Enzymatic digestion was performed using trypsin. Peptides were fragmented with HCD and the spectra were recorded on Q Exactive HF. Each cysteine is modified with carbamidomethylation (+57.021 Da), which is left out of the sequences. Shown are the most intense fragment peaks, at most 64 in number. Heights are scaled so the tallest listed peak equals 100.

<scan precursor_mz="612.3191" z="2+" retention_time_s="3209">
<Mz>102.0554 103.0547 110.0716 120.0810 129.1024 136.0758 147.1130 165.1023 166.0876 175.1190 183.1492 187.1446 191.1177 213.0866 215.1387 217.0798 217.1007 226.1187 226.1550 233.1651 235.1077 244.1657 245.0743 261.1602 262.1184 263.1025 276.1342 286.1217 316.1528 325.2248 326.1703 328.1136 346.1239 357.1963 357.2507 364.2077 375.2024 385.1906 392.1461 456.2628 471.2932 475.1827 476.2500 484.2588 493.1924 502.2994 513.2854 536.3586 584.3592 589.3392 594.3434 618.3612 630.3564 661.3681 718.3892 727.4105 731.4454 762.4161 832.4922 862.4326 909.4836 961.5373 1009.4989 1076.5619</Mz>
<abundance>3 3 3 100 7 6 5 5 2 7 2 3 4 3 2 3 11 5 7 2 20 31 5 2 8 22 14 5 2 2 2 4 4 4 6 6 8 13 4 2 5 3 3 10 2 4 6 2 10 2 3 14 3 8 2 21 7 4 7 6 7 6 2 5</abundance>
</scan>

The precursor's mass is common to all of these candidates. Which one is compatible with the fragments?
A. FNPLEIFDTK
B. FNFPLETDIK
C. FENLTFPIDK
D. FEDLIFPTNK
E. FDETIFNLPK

Option E: FDETIFNLPK. Matches (b and y ions) = 3 for A, 4 for B, 2 for C, 6 for D and 12 for E.

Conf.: firm, 99%
Ion assignments: 120.0810 imm. F, 244.1657 y_2, 263.1025 b_2, 235.1077 a_2, 618.3612 y_5, 262.1184 internal FN, 375.2024 internal IFN, 129.1024 y_1-H2O, 731.4454 y_6, 226.1550 y_2-H2O, 832.4922 y_7, 961.5373 y_8, 357.2507 y_3, 1076.5619 y_9, 471.2932 y_4, 147.1130 y_1, 346.1239 internal DET, 328.1136 internal DET-H2O, 392.1461 b_3, 475.1827 b_4-H2O, 187.1446 internal TI-CO, 476.2500 internal TIFN, 102.0554 imm. E, 233.1651 internal IF-CO, 261.1602 internal IF, 493.1924 b_4, 215.1387 internal TI